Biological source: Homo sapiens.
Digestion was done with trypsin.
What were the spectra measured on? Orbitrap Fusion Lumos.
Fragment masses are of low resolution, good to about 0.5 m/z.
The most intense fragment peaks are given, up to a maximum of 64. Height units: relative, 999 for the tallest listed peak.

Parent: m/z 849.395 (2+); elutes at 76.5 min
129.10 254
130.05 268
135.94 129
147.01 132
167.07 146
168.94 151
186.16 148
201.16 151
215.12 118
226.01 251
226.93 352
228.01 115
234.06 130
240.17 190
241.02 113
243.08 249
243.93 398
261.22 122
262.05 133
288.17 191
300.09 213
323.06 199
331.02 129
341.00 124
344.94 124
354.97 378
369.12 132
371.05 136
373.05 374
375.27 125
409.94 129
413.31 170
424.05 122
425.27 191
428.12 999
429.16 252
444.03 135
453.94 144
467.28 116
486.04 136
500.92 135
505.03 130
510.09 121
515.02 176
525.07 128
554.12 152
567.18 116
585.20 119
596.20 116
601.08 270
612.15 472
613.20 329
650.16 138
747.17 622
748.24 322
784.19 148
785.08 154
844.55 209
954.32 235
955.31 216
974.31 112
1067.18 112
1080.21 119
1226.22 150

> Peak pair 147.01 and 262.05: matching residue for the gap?
The separation is 115.04, consistent with aspartate (D) at residue mass 115.03.

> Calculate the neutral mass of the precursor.
Using (m/z − 1.00728) × 2, the mass is 1696.775 Da.

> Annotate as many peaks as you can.
y1 +K: 147.01
y2 +D: 262.05
y3 +Y: 425.27
y5 +PK: 650.16
y6 +P: 747.17
y13(2+): 785.08
b3 +EDQ: 373.05
y1-H2O: 129.10
y1-NH3: 130.05
b2-H2O: 226.93
b3-H2O: 354.97
b5-H2O: 601.08
a3: 344.94
a4: 444.03
imm Y: 135.94
y6+i: 748.24

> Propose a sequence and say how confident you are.
EDQVFSMNPPKYDK (very strong)